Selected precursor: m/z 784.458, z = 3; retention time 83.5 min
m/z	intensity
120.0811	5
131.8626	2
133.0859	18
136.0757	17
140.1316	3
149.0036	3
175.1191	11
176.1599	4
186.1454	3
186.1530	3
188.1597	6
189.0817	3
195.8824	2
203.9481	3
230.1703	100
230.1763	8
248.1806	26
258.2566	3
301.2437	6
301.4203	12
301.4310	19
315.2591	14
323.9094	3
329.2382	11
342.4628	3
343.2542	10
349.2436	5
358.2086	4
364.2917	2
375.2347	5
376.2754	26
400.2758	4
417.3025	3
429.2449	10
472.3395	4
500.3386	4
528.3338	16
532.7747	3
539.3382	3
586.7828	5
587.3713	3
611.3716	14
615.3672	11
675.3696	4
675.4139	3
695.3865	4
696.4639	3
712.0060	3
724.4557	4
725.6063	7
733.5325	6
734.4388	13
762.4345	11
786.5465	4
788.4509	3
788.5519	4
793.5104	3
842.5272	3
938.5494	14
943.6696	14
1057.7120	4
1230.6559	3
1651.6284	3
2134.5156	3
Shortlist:
#1 [TMT6plex]-LGQM[Oxidation]IVDYENPLK[TMT6plex]K[TMT6plex] (confidence 99%)
Mods: a TMT 6/10/11-plex tag on the N-terminus, oxidation on M4, a TMT 6/10/11-plex tag on K13 and a TMT 6/10/11-plex tag on K14
Monoisotopic mass: 2350.3539 Da
Bonds covered: 10 of 13
Protein match: Nck-associated protein 1 (Nckap1, P28660)
Residues: 178-191
Observed mass: 2350.352 Da
Peak labels: 136.0757 (imm Y), 230.1703 (intact tag), 315.2591 (a1), 343.2542 (b1), 376.2754 (y1), 400.2758 (b2), 472.3395 (y4++), 500.3386 (a3), 528.3338 (b3), 611.3716 (b4-CH4SO), 675.3696 (b4), 675.4139 (y7++), 724.4557 (b5-CH4SO), 733.5325 (y2), 788.4509 (b5), 938.5494 (b7-CH4SO), 943.6696 (y4), 1057.7120 (y5), 1230.6559 (b9-CH4SO)

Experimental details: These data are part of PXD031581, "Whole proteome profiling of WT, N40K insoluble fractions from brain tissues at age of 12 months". Material from Mus musculus was analysed. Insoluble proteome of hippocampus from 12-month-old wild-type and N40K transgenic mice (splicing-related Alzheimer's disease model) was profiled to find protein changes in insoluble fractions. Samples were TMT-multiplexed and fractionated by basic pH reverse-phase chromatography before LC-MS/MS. The sample: run type: fraction series; material: hippocampus; time: 12 months of age; extract: RIPA-insoluble fraction (8 M urea, 2% SDS); tmt mix: wild type and N40K transgenic; fraction: 29. Protease for the digest: trypsin. Data were collected with HCD fragmentation on Q Exactive HF.